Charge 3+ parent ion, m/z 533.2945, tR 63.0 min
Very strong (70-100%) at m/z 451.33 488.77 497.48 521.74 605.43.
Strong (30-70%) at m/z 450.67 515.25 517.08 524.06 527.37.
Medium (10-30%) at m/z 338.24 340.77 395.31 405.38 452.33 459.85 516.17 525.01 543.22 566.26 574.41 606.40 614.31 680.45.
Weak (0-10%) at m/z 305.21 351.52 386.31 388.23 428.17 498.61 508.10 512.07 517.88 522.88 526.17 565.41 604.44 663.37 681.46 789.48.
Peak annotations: y1 at 451.33 | y2 at 566.26 | y3 at 680.45 | y3++ at 340.77 | y4++ at 405.38 | y6++ at 497.48 | b3 at 605.43 | b5 at 789.48 | b5++ at 395.31 | b6++ at 459.85 | b7++ at 517.08 | b8++ at 574.41 | y3-NH3 at 663.37 | b5-H2O++ at 386.31 | b8-H2O++ at 565.41 | p-H2O+++ at 527.37 | y1 M+1 at 452.33 | b3 M+1 at 606.40 | y3 M+1 at 681.46
Peptide call: [+304.2071]-ATQPSENDK[+304.2071], 99%
Formula: C55[13C]14H114N14[15N]4O24 | Precursor error: +0.8 ppm | Matched intensity: 56% | Cleavages seen: 5 of 8 | Source protein: A-kinase anchor protein 9 (AKAP9, Q99996)

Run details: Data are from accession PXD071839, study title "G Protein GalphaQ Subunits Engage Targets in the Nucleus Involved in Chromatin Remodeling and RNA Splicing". Species sampled: Homo sapiens. Proximity labeling screen to identify signaling partners of the G protein alpha subunit Galphaq in HEK293A cells using TurboID fused to wild-type or constitutively active (Q209L) Galphaq, with a plasma membrane-targeted TurboID-CaaX as a non-specific control, each in triplicate. Biotinylated proteins were captured by streptavidin and quantified by TMT10plex multiplexed LC-MS/MS. Recorded for this sample: strain: HEK293A; material: cells; extract: streptavidin pulldown of biotinylated proteins; multiplexed conditions: Galphaq(Q209L)-TurboID, Galphaq(wild type)-TurboID, TurboID-CaaX control. Cleaved with trypsin. The measurements used Orbitrap Fusion as the mass spectrometer and CID for fragmentation. Fragment masses are of low resolution, good to about 0.5 m/z.